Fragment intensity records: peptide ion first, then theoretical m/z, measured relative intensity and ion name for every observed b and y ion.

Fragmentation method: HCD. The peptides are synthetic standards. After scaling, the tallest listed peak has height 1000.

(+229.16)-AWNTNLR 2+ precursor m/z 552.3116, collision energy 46
175.119 : 1000 (y1)
301.207 : 820 (b1)
601.330 : 650 (b3)
487.287 : 500 (b2)
702.377 : 210 (b4)
288.203 : 170 (y2)
816.420 : 140 (b5)
402.246 : 110 (y3)
503.294 : 110 (y4)
617.337 : 110 (y5)
803.416 : 90 (y6)

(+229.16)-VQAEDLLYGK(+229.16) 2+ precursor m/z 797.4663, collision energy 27
772.404 : 1000 (b5)
822.529 : 730 (y5)
329.239 : 690 (b1)
433.297 : 590 (y2)
596.361 : 590 (y3)
998.572 : 440 (b7)
457.297 : 420 (b2)
1265.694 : 340 (y9)
885.488 : 320 (b6)
709.445 : 300 (y4)
1137.635 : 260 (y8)
376.276 : 230 (y1)
657.377 : 230 (b4)
1161.635 : 220 (b8)
937.556 : 210 (y6)
528.334 : 190 (b3)
1066.598 : 100 (y7)
1218.657 : 80 (b9)

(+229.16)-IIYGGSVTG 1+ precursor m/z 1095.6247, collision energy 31
343.254 : 1000 (b1)
456.338 : 910 (b2)
619.402 : 320 (b3)
820.477 : 210 (b6)
676.423 : 150 (b4)
733.445 : 110 (b5)
919.545 : 70 (b7)
640.294 : 20 (y7)
177.087 : 10 (y2)
753.378 : 10 (y8)
1020.593 : 10 (b8)

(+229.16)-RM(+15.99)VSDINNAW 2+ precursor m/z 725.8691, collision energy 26
623.824 : 1000 (b9^2)
588.306 : 710 (b8^2)
417.721 : 210 (b5^2)
834.434 : 180 (b5)
205.097 : 100 (y1)
531.284 : 100 (b7^2)
276.134 : 80 (y2)
1061.561 : 70 (b7)
1175.604 : 70 (b8)
1246.641 : 70 (b9)
617.304 : 60 (y5)
947.518 : 50 (b6)
474.263 : 30 (b6^2)
386.271 : 20 (b1)
504.220 : 20 (y4)
632.375 : 20 (b3)
719.407 : 20 (b4)
390.177 : 10 (y3)

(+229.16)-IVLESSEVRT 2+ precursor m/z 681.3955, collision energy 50
343.254 : 1000 (b1)
442.323 : 900 (b2)
555.407 : 510 (b3)
684.449 : 390 (b4)
375.235 : 320 (y3)
771.481 : 180 (b5)
276.167 : 110 (y2)
678.342 : 100 (y6)
858.513 : 70 (b6)
591.310 : 40 (y5)
1019.537 : 40 (y9)
807.384 : 30 (y7)
920.468 : 30 (y8)
987.556 : 30 (b7)
120.066 : 20 (y1)

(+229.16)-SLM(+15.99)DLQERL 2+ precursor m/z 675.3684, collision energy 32
658.388 : 1000 (y5)
692.349 : 460 (b4)
288.203 : 230 (y2)
317.202 : 200 (b1)
609.821 : 190 (b8^2)
545.304 : 160 (y4)
805.433 : 130 (b5)
430.286 : 120 (b2)
933.491 : 80 (b6)
773.415 : 70 (y6)
1062.534 : 70 (b7)
577.322 : 50 (b3)
1033.535 : 50 (y8)
132.102 : 40 (y1)

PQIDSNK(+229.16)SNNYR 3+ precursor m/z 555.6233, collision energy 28
720.376 : 1000 (y10^2)
784.405 : 500 (y11^2)
663.834 : 480 (y9^2)
226.119 : 420 (b2)
606.320 : 420 (y8^2)
664.344 : 390 (b10^2)
175.119 : 250 (y1)
607.322 : 110 (b9^2)
655.305 : 60 (b6)
339.203 : 50 (b3)
562.804 : 50 (y7^2)
653.300 : 50 (y5)
452.225 : 40 (y3)
454.230 : 30 (b4)
505.783 : 30 (y6^2)
745.875 : 30 (b11^2)
338.182 : 10 (y2)